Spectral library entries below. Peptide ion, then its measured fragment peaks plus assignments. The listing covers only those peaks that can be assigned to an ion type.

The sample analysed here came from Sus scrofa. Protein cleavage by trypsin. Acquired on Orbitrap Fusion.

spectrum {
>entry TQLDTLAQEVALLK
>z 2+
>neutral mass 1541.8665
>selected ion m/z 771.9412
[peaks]
mass=147.112 y=62 assignment=y1
mass=202.119 y=53 assignment=a2
mass=212.103 y=58 assignment=b2-H2O
mass=230.113 y=1000 assignment=b2
mass=260.197 y=94 assignment=y2
mass=330.167 y=49 assignment=internal-LDT
mass=343.198 y=174 assignment=b3
mass=373.281 y=68 assignment=y3
mass=441.201 y=62 assignment=b4-NH3
mass=444.318 y=159 assignment=y4
mass=458.225 y=97 assignment=b4
mass=541.267 y=62 assignment=b5-H2O
mass=543.387 y=82 assignment=y5
mass=559.274 y=68 assignment=b5
mass=654.351 y=54 assignment=b6-H2O
mass=672.428 y=76 assignment=y6
mass=712.415 y=56 assignment=y13-H2O 2+
mass=762.936 y=47 assignment=precursor-H2O 2+
mass=763.428 y=54 assignment=precursor-NH3 2+
mass=783.467 y=51 assignment=y7-NH3
mass=800.488 y=215 assignment=y7
mass=871.526 y=623 assignment=y8
mass=984.609 y=302 assignment=y9
mass=1085.655 y=304 assignment=y10
mass=1182.668 y=52 assignment=y11-H2O
mass=1200.685 y=610 assignment=y11
mass=1295.747 y=83 assignment=y12-H2O
mass=1313.769 y=825 assignment=y12
}
Chance of being right: 0.99

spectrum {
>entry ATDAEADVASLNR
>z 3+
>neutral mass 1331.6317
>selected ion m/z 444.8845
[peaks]
mass=145.098 y=120 assignment=a2
mass=155.082 y=78 assignment=b2-H2O
mass=158.093 y=63 assignment=y1-NH3
mass=159.077 y=141 assignment=internal-AS
mass=173.093 y=133 assignment=b2
mass=175.120 y=250 assignment=y1
mass=187.072 y=142 assignment=internal-DA
mass=201.088 y=103 assignment=internal-AE
mass=270.110 y=136 assignment=b3-H2O
mass=272.136 y=182 assignment=y2-NH3
mass=288.121 y=197 assignment=b3
mass=289.164 y=216 assignment=y2
mass=298.106 y=75 assignment=internal-DAE-H2O
mass=316.116 y=156 assignment=internal-DAE
mass=359.160 y=119 assignment=b4
mass=387.155 y=104 assignment=internal-DAEA
mass=402.250 y=255 assignment=y3
mass=470.193 y=93 assignment=b5-H2O
mass=488.204 y=121 assignment=b5
mass=489.283 y=1000 assignment=y4
mass=542.311 y=111 assignment=y5-H2O
mass=560.321 y=815 assignment=y5
mass=659.391 y=164 assignment=y6
mass=674.270 y=121 assignment=b7
mass=774.422 y=81 assignment=y7
mass=845.456 y=70 assignment=y8
}
Chance of being right: 0.99

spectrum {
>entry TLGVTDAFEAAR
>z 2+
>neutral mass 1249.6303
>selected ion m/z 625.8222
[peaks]
mass=120.081 y=55 assignment=imm F
mass=173.128 y=173 assignment=internal-VT-CO
mass=175.119 y=76 assignment=y1
mass=187.144 y=923 assignment=a2
mass=201.123 y=75 assignment=internal-VT
mass=215.139 y=282 assignment=b2
mass=272.161 y=353 assignment=b3
mass=343.234 y=152 assignment=a4
mass=371.229 y=81 assignment=b4
mass=446.236 y=69 assignment=y4
mass=593.303 y=132 assignment=y5
mass=664.342 y=268 assignment=y6
mass=779.370 y=262 assignment=y7
mass=880.415 y=932 assignment=y8
mass=979.485 y=113 assignment=y9
mass=1036.504 y=1000 assignment=y10
}
Chance of being right: 0.99

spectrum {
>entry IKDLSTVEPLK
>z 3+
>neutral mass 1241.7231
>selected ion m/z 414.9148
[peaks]
mass=129.104 y=712 assignment=y1-H2O
mass=130.088 y=322 assignment=y1-NH3
mass=147.114 y=636 assignment=y1
mass=173.130 y=169 assignment=internal-LS-CO
mass=183.151 y=383 assignment=internal-PL-CO
mass=201.126 y=311 assignment=internal-LS
mass=211.147 y=255 assignment=internal-PL
mass=229.121 y=155 assignment=internal-DL
mass=242.189 y=169 assignment=b2
mass=244.133 y=84 assignment=internal-KD
mass=260.200 y=304 assignment=y2
mass=357.217 y=122 assignment=b3
mass=357.255 y=1000 assignment=y3
mass=444.252 y=93 assignment=internal-KDLS
mass=468.288 y=795 assignment=y4-H2O
mass=486.298 y=205 assignment=y4
mass=585.370 y=212 assignment=y5
mass=640.374 y=75 assignment=b6-H2O
mass=658.387 y=99 assignment=b6
mass=686.418 y=98 assignment=y6
}
Chance of being right: 0.95

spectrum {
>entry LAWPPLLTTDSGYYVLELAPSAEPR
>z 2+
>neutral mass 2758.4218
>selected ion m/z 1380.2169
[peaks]
mass=159.093 y=90 assignment=imm W
mass=175.120 y=56 assignment=y1
mass=272.173 y=85 assignment=y2
mass=308.201 y=61 assignment=internal-PPL
mass=421.286 y=75 assignment=internal-PPLL
mass=468.270 y=45 assignment=b4
mass=656.343 y=255 assignment=y6
mass=727.383 y=105 assignment=y7
mass=791.485 y=47 assignment=b7
mass=840.458 y=53 assignment=y8
mass=969.509 y=72 assignment=y9
mass=1082.603 y=78 assignment=y10
mass=1181.659 y=52 assignment=y11
mass=1186.123 y=67 assignment=y22-H2O 2+
mass=1195.126 y=1000 assignment=y22 2+
mass=1288.168 y=54 assignment=y23 2+
mass=1344.735 y=54 assignment=y12
mass=1651.820 y=58 assignment=y15
mass=1968.940 y=76 assignment=y18
}
Chance of being right: 0.99

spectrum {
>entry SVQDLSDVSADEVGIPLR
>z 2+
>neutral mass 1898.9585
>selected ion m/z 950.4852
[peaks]
mass=159.113 y=140 assignment=a2
mass=175.119 y=104 assignment=y1
mass=187.108 y=73 assignment=b2
mass=244.093 y=220 assignment=internal-QD
mass=315.169 y=121 assignment=b3
mass=357.178 y=104 assignment=internal-QDL
mass=385.257 y=1000 assignment=y3
mass=430.194 y=352 assignment=b4
mass=515.281 y=62 assignment=a5
mass=525.267 y=108 assignment=b5-H2O
mass=543.279 y=164 assignment=b5
mass=555.363 y=321 assignment=y5
mass=612.298 y=58 assignment=b6-H2O
mass=630.303 y=67 assignment=b6
mass=654.430 y=177 assignment=y6
mass=727.329 y=85 assignment=b7-H2O
mass=745.340 y=85 assignment=b7
mass=783.477 y=164 assignment=y7
mass=826.400 y=61 assignment=b8-H2O
mass=844.408 y=83 assignment=b8
mass=898.498 y=148 assignment=y8
mass=969.537 y=251 assignment=y9
mass=1056.568 y=974 assignment=y10
mass=1155.636 y=271 assignment=y11
mass=1270.666 y=384 assignment=y12
mass=1357.696 y=652 assignment=y13
mass=1358.698 y=704 assignment=y13 iso1
mass=1585.800 y=146 assignment=y15
mass=1586.805 y=158 assignment=y15 iso1
}
Chance of being right: 0.99